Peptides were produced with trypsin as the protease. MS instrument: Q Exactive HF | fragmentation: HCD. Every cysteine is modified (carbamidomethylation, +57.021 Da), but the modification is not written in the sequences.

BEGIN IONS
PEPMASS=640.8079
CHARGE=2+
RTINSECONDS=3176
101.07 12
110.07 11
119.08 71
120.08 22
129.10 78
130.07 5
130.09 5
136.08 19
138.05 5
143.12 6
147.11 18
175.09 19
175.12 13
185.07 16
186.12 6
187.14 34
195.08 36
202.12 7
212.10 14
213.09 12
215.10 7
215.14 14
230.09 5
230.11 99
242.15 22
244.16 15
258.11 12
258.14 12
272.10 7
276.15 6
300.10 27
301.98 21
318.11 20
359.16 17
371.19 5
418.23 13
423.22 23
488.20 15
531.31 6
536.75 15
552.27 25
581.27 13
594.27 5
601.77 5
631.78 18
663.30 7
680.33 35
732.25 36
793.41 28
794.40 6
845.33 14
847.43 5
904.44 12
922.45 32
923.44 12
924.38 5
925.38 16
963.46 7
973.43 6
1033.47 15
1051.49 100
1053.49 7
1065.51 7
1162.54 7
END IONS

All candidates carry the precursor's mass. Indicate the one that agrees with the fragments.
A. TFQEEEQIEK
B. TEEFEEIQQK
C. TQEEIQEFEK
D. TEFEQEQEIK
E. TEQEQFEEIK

TQEEIQEFEK, choice C. Count the b and y ions that match: 3 for A, 1 for B, 11 for C, 1 for D and 5 for E.

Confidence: highly likely
Peak annotations: 101.07 = imm Q, 120.08 = imm F, 129.10 = y1-H2O, 130.09 = y1-NH3, 147.11 = y1, 202.12 = a2, 212.10 = b2-H2O, 213.09 = b2-NH3, 230.11 = b2, 242.15 = internal IQ, 258.11 = internal QE, 258.14 = y2-H2O, 276.15 = y2, 359.16 = b3, 371.19 = internal EIQ, 423.22 = y3, 488.20 = b4, 552.27 = y4, 581.27 = y9-H2O++, 663.30 = y5-NH3, 680.33 = y5, 793.41 = y6, 904.44 = y7-H2O, 922.45 = y7, 1051.49 = y8